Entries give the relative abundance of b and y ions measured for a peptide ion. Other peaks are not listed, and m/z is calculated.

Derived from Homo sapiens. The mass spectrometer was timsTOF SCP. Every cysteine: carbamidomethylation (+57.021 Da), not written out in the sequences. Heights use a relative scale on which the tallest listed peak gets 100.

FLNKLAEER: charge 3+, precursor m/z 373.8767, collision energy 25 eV
304.162: 85 (y2)
433.204: 48 (y3)
504.241: 100 (y4)
617.325: 67 (y5)
859.463: 64 (y7)

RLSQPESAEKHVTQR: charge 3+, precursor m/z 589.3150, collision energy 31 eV
303.178: 57 (y2)
320.680: 66 (y5^2+)
357.224: 34 (b3)
384.727: 78 (y6^2+)
404.225: 94 (y3)
485.283: 30 (b4)
503.294: 100 (y4)
528.283: 51 (y9^2+)
632.326: 38 (b11^2+)
640.353: 75 (y5)
641.331: 28 (y11^2+)
705.360: 76 (y12^2+)
711.378: 18 (b6)
768.448: 59 (y6)
798.410: 26 (b7)
869.448: 36 (b8)
897.490: 84 (y7)
968.527: 47 (y8)
998.490: 19 (b9)
1055.559: 22 (y9)
1126.585: 19 (b10)
1184.602: 38 (y10)
1281.655: 19 (y11)

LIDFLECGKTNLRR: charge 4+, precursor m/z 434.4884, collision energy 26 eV
422.759: 100 (y7^2+)
502.775: 76 (y8^2+)
558.347: 40 (y4)
567.296: 51 (y9^2+)
589.300: 34 (b10^2+)
623.838: 48 (y10^2+)
659.395: 54 (y5)
754.886: 41 (y12^2+)
787.490: 16 (y6)
844.511: 26 (y7)

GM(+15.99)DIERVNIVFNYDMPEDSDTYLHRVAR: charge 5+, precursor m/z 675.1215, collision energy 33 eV
246.156: 32 (y2)
320.091: 32 (b3)
345.224: 25 (y3)
433.175: 19 (b4)
457.770: 33 (y7^2+)
501.326: 36 (y4)
508.293: 54 (y8^2+)
522.761: 28 (b9^2+)
562.218: 16 (b5)
565.807: 39 (y9^2+)
572.295: 41 (b10^2+)
609.323: 100 (y10^2+)
638.385: 18 (y5)
645.829: 22 (b11^2+)
666.836: 26 (y11^2+)
702.851: 11 (b12^2+)
718.319: 24 (b6)
731.358: 53 (y12^2+)
779.884: 77 (y13^2+)
784.382: 14 (b13^2+)
817.387: 35 (b7)
841.896: 24 (b14^2+)
902.918: 22 (y15^2+)
931.430: 6 (b8)
1015.580: 21 (y8)
1044.514: 23 (b9)
1115.005: 35 (y18^2+)
1143.583: 21 (b10)

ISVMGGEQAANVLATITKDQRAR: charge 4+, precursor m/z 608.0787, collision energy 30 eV
530.316: 52 (y4)
544.812: 54 (y9^2+)
545.275: 83 (b6)
580.331: 90 (y10^2+)
636.873: 52 (y11^2+)
686.407: 66 (y12^2+)
743.428: 100 (y13^2+)
778.947: 64 (y14^2+)
814.466: 53 (y15^2+)

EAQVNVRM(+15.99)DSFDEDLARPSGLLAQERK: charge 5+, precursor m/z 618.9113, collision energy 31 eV
316.180: 96 (y5^2+)
329.146: 59 (b3)
542.257: 97 (b5)
560.315: 27 (y4)
627.867: 100 (y11^2+)
631.352: 42 (y5)
719.928: 43 (y13^2+)
744.436: 75 (y6)
777.442: 82 (y14^2+)

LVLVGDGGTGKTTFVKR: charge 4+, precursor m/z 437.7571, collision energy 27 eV
303.214: 100 (y2)
402.282: 52 (y3)
468.785: 9 (y8^2+)
519.309: 33 (y9^2+)
547.819: 95 (y10^2+)
549.351: 19 (y4)
576.330: 52 (y11^2+)
597.361: 17 (b6)
600.335: 39 (b13^2+)
633.844: 61 (y12^2+)
650.398: 48 (y5)
662.354: 71 (y13^2+)
711.889: 58 (y14^2+)
751.446: 34 (y6)
768.431: 34 (y15^2+)
812.451: 38 (b9)
879.541: 22 (y7)
936.562: 16 (y8)

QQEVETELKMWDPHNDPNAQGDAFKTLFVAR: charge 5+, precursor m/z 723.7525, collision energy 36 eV
246.156: 27 (y2)
257.124: 16 (b2)
345.224: 38 (y3)
386.167: 22 (b3)
417.763: 28 (y7^2+)
485.235: 15 (b4)
491.298: 49 (y8^2+)
492.293: 66 (y4)
526.816: 27 (y9^2+)
543.277: 37 (b9^2+)
584.330: 38 (y10^2+)
605.377: 33 (y5)
612.840: 28 (y11^2+)
676.870: 29 (y12^2+)
706.425: 100 (y6)
712.388: 34 (y13^2+)
715.326: 20 (b6)
769.410: 32 (y14^2+)
817.936: 54 (y15^2+)
834.520: 27 (y7)
844.368: 25 (b7)
875.450: 18 (y16^2+)
876.406: 8 (b14^2+)
932.471: 20 (y17^2+)
957.452: 14 (b8)
981.588: 25 (y8)
1001.000: 19 (y18^2+)
1049.527: 14 (y19^2+)
1052.625: 8 (y9)
1167.652: 24 (y10)
1352.732: 23 (y12)

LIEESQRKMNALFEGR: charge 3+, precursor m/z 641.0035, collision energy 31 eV
227.175: 14 (b2)
232.140: 18 (y2)
356.218: 36 (b3)
361.183: 24 (y3)
508.251: 16 (y4)
558.298: 34 (b9^2+)
611.330: 30 (y10^2+)
615.319: 55 (b10^2+)
621.336: 28 (y5)
675.359: 23 (y11^2+)
692.373: 31 (y6)
707.380: 39 (b12^2+)
718.875: 39 (y12^2+)
783.396: 31 (y13^2+)
806.416: 24 (y7)
845.435: 27 (b14^2+)
847.918: 100 (y14^2+)
856.452: 13 (b7)
904.460: 24 (y15^2+)
937.456: 19 (y8)

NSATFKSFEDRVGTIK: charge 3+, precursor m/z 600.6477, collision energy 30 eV
260.197: 88 (y2)
273.119: 17 (b3)
337.221: 53 (y6^2+)
374.167: 56 (b4)
394.735: 40 (y7^2+)
418.266: 8 (y4)
532.790: 54 (y9^2+)
576.306: 97 (y10^2+)
640.354: 97 (y11^2+)
642.304: 51 (b11^2+)
673.436: 39 (y6)
713.888: 100 (y12^2+)
764.412: 84 (y13^2+)
770.873: 17 (b14^2+)
788.462: 51 (y7)
799.930: 39 (y14^2+)
827.415: 54 (b15^2+)
843.446: 50 (y15^2+)
1064.573: 37 (y9)
1151.605: 23 (y10)

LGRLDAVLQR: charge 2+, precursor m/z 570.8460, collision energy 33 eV
303.178: 79 (y2)
327.214: 100 (b3)
416.262: 41 (y3)
515.330: 34 (y4)
555.325: 87 (b5)
586.367: 57 (y5)
626.362: 65 (b6)
701.394: 89 (y6)
725.430: 71 (b7)
814.478: 43 (y7)
838.515: 58 (b8)
966.573: 21 (b9)

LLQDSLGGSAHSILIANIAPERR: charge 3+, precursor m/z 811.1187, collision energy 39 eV
331.220: 8 (y2)
355.234: 100 (b3)
463.762: 95 (y8^2+)
470.261: 14 (b4)
520.304: 34 (y9^2+)
540.278: 18 (b11^2+)
557.293: 23 (b5)
557.315: 34 (y4)
633.388: 53 (y11^2+)
670.377: 37 (b6)
676.904: 57 (y12^2+)
696.878: 40 (b14^2+)
745.434: 38 (y13^2+)
780.952: 52 (y14^2+)
824.468: 37 (y15^2+)
852.979: 71 (y16^2+)
881.490: 60 (y17^2+)
926.517: 40 (y8)
938.020: 75 (b19^2+)
938.032: 49 (y18^2+)
1039.601: 10 (y9)
1103.090: 54 (y21^2+)
1159.632: 19 (y22^2+)
1166.580: 31 (b12)

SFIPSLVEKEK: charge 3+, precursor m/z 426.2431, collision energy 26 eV
235.108: 74 (b2)
404.250: 83 (y3)
465.269: 100 (y8^2+)
533.293: 35 (y4)
632.361: 72 (y5)
745.445: 42 (y6)
832.477: 11 (y7)
929.530: 25 (y8)